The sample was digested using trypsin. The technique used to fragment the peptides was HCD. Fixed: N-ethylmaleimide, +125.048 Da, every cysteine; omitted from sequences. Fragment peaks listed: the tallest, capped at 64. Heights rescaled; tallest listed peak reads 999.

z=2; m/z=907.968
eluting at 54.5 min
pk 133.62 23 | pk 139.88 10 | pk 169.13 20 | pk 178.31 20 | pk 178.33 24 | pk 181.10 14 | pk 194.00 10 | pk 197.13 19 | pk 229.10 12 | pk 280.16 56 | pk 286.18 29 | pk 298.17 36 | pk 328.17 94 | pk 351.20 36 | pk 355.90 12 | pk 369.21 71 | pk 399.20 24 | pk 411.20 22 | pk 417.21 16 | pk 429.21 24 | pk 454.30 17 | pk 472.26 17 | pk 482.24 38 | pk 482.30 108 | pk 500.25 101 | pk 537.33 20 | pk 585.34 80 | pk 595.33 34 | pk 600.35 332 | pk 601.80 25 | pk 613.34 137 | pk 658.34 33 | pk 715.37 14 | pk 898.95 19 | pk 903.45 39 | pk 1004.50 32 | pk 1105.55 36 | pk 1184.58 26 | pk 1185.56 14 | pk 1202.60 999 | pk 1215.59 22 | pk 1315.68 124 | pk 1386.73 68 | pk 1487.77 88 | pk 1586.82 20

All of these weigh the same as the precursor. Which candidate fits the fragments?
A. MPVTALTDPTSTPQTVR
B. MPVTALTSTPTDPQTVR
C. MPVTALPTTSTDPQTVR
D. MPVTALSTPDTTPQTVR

Answer C: MPVTALPTTSTDPQTVR.

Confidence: very high, 99%
Explained peaks: y5 (600.35); y6 (715.37); y8 (903.45); y9 (1004.50); y10 (1105.55); y11 (1202.60); y11²⁺ (601.80); y12 (1315.68); y12²⁺ (658.34); y13 (1386.73); y14 (1487.77); y15 (1586.82); b2 (229.10); b3 (328.17); b4 (429.21); b5 (500.25); b6 (613.34); b12 (1215.59); y11-H2O (1184.58); y11-NH3 (1185.56); b4-H2O (411.20); b5-H2O (482.24); b6-H2O (595.33); a5 (472.26); a6 (585.34); precursor-H2O²⁺ (898.95); int(PV-CO) (169.13); int(PV) (197.13); int(PVT-H2O) (280.16); int(TAL) (286.18); int(PVT) (298.17); int(PVTA) (369.21); int(PVTAL) (482.30)